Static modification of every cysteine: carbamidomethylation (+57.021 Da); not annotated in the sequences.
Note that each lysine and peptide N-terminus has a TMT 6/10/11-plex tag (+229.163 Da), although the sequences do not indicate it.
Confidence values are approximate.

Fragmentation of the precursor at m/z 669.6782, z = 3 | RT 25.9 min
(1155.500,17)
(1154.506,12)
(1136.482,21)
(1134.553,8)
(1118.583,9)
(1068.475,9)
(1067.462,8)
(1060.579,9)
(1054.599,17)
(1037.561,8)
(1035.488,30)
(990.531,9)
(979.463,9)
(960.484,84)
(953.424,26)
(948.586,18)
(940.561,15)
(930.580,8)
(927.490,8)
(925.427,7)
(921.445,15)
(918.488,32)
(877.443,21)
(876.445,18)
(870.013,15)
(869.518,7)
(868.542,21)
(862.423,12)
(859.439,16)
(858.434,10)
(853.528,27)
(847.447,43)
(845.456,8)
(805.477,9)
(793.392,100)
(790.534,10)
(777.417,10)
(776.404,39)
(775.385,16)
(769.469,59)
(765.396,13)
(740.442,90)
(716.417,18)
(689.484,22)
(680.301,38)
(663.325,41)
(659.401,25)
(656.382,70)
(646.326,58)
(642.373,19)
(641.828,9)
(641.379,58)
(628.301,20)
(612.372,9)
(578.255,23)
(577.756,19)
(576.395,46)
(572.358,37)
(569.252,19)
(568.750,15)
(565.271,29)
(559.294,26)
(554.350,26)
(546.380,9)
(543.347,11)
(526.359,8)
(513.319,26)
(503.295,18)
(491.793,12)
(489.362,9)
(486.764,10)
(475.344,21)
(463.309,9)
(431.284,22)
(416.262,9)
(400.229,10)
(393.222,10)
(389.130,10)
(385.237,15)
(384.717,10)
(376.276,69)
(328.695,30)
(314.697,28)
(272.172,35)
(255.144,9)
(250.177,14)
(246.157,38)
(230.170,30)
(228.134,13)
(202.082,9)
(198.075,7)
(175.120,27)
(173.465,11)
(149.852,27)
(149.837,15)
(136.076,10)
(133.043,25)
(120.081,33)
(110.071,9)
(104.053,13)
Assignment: EAESFCNSLVQLQPR (confidence 0.99)
PTMs: only the fixed ones | Molecular formula: C83[13C]4H140N23[15N]O28S | Error: +1.7 ppm | Bonds covered: 12 of 14 | Order not fixed by the main ion series: E1-E3
Fragment annotation:
ion	m/z
b5+	793.392
y6+	740.442
y5+	641.379
b4+	646.326
y2+	272.172
F immonium	120.081
cleaved tag	230.170
y7+	853.528
y1+	175.120
b6+	953.424
y4+	513.319
b3+	559.294
C(cam) immonium	133.043
b8-H2O+	1136.482
y9+	1054.599
b8+ isotope	1155.500
b5-H2O+	775.385
y8+	940.561
a5+	765.396
b8+	1154.506
y3+	400.229
y2-NH3+	255.144
b7+	1067.462
a6+	925.427

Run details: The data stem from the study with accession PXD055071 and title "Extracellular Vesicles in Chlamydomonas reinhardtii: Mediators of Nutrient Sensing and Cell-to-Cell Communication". The sample is from Chlamydomonas reinhardtii. Proteolytic enzyme: trypsin. Fragmentation: HCD; instrument: Orbitrap Fusion.